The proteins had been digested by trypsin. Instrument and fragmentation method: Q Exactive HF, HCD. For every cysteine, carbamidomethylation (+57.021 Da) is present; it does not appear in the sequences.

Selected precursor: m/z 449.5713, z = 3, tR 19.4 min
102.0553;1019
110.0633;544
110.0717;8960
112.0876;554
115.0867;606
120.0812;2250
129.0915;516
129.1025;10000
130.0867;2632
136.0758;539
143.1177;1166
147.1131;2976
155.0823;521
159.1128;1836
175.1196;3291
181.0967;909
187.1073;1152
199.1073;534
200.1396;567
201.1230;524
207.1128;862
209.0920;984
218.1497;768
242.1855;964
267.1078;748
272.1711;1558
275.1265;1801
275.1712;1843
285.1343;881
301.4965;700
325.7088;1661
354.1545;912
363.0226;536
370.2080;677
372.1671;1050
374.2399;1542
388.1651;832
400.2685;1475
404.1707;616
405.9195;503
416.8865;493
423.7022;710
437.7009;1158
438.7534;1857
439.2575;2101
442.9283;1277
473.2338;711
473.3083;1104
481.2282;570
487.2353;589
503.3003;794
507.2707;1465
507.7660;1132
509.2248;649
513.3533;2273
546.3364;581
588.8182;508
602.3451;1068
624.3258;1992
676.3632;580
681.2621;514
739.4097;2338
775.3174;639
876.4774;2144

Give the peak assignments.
{"147.1131": "y1 +K", "218.1497": "y2 +A", "275.1712": "y3 +G", "374.2399": "y4 +V", "473.3083": "y5 +V", "602.3451": "y6 +E", "739.4097": "y7 +H", "370.2080": "y7 2+", "507.2707": "y9 2+ +HH", "187.1073": "b2 +VS", "437.7009": "b7 2+", "487.2353": "b8 2+ +V", "129.1025": "y1-H2O", "130.0867": "y1-NH3", "200.1396": "y2-H2O", "201.1230": "y2-NH3", "159.1128": "a2", "267.1078": "internal-HE", "275.1265": "internal-HH", "285.1343": "internal-FH", "354.1545": "internal-SFH-H2O", "372.1671": "internal-SFH", "404.1707": "internal-HHE", "509.2248": "internal-SFHH", "102.0553": "immonium E", "110.0717": "immonium H", "120.0812": "immonium F"}

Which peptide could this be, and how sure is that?
VSFHHHEVVGAK
Certainty: confident, 99%

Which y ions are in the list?
y1, y2, y3, y4, y5, y6, y7 and y9.

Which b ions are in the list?
b2, b7 and b8.

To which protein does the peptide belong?
CCA tRNA nucleotidyltransferase (OGH68_18555, A0ABY6IBP5), residues 324 to 335.